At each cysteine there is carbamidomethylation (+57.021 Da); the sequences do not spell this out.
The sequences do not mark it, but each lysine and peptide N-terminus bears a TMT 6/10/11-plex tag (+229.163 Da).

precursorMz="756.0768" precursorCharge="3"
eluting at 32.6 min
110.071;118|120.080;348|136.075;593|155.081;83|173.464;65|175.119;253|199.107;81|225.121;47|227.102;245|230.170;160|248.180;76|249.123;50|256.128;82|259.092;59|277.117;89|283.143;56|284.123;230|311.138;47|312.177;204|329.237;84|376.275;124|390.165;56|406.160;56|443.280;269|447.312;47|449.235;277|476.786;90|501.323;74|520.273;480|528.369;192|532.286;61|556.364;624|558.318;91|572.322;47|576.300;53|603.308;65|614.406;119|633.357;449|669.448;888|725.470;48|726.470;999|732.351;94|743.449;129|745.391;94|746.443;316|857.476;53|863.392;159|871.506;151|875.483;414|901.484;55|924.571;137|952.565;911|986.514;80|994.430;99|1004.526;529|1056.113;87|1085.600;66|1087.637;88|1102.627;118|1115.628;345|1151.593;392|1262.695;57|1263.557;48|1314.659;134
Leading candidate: VNILGPEYFEELLAHHR
Certainty: high, 99%
Modifications: only the fixed ones | Calculated mass: 2265.2109 Da | Backbone bonds with an ion: 15 of 16 | Protein: Acetolactate synthase small subunit-like protein (CTHT_0008710, G0S046) | Species: Chaetomium thermophilum | Neutral mass: 2265.209 Da | Order not fixed by the main ion series: P6-E7
Assigned peaks:
ion	m/z
Imm-H	110.071
Imm-F	120.080
Imm-Y	136.075
int(GP)	155.081
y_1	175.119
int(PE-CO)	199.107
y_3++	225.121
int(PE)	227.102
whole tag	230.170
int(FE-CO)	249.123
int(EE)	259.092
int(FE)	277.117
int(YF-CO)	283.143
int(GPE)	284.123
int(YF)	311.138
y_2	312.177
b_1	329.237
int(PEY)	390.165
int(FEE)	406.160
b_2	443.280
y_3	449.235
y_4	520.273
a_3	528.369
b_3	556.364
y_9++	576.300
y_5	633.357
b_4	669.448
b_5	726.470
y_6	746.443
y_7-H2O	857.476
y_7	875.483
a_7	924.571
b_7	952.565
y_8-H2O	986.514
y_8	1004.526
a_8	1087.637
b_8	1115.628
y_9	1151.593
b_9	1262.695
y_10	1314.659

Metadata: organism=Thermochaetoides thermophila. Conditions of this sample: strain: CGMCC 3.17990; material: mycelium; medium: CCM medium; time: 3 days growth; temperature: 30, 50 and 55 °C mixed in one TMT set; fraction: 10. Cleaved with trypsin. Spectra were acquired by HCD fragmentation; the instrument was Q Exactive Plus.